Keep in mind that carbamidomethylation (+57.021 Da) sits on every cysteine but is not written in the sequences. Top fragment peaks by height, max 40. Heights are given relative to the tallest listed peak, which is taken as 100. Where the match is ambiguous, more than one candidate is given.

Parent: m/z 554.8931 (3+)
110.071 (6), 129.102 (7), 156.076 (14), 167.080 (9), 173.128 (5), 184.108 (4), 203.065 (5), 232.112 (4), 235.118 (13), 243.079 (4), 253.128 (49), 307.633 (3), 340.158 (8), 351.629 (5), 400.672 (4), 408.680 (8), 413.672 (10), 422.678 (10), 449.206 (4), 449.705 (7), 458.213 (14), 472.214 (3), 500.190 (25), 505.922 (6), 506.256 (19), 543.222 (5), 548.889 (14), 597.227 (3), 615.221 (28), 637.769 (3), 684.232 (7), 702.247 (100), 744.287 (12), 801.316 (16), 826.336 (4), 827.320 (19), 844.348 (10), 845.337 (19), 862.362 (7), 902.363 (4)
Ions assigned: y1 +H at 156.08 | y2 +P at 253.13 | y3 +S at 340.16 | y4 +C at 500.19 | y5 +D at 615.22 | y6 +S at 702.25 | y6 2+ at 351.63 | y7 +V at 801.32 | y8 +T at 902.36 | y11 2+ +KDE at 637.77 | b7 at 862.36 | y2-H2O at 235.12 | y6-H2O at 684.23 | b2-NH3 at 243.08 | b5-H2O 2+ at 307.63 | b6-NH3 at 744.29 | b7-H2O at 844.35 | b7-NH3 at 845.34 | b7-H2O 2+ at 422.68 | b8-H2O 2+ at 472.21 | a2 at 232.11 | parent-H2O 3+ at 548.89 | int(SD) at 203.07 | immonium H at 110.07
Likeliest peptide: QMEKDETVSDCSPH, probability 99%
Elemental formula: C65H103N19O28S2
Mass error: -5.2 ppm
Bond coverage: 9 of 13
Protein match: F-actin-capping protein subunit beta (CAPZB, P47756)
Species: Homo sapiens
Observed mass: 1661.657 Da
Specificity: one end was not made by the enzyme
Order not shown by the fragments: Q1-E3, K4-E6

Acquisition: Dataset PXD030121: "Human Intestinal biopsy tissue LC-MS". The sample was prepared from Homo sapiens. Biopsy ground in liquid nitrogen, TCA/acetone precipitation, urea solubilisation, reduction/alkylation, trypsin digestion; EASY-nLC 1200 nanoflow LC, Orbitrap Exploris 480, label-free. Sample details: material: colon biopsy tissue; clinical group: severe ulcerative colitis; treatment: none (no infliximab history). Cleavage enzyme: trypsin. How were the spectra acquired? On Orbitrap Exploris 480, using HCD.